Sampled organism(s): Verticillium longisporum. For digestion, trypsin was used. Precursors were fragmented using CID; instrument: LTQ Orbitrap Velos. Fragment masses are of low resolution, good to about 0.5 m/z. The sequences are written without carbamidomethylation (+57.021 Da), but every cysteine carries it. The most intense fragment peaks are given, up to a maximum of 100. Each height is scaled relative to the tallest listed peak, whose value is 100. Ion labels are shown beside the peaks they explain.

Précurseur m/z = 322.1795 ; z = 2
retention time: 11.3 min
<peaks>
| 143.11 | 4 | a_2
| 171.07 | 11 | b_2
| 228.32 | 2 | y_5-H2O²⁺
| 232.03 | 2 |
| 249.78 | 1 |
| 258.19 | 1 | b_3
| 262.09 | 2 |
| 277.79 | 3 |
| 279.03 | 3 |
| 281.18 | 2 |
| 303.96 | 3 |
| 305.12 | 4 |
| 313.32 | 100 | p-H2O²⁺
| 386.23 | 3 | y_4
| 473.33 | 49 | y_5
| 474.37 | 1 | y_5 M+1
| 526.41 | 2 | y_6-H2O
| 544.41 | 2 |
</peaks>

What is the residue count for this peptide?
It contains 7 residues.

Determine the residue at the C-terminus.
Arginine, R.

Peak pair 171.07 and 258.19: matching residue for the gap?
With a residue mass of 87.03, serine (S) matches the gap of 87.12.

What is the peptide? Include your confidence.
#1 VASGPGR - confident, 99%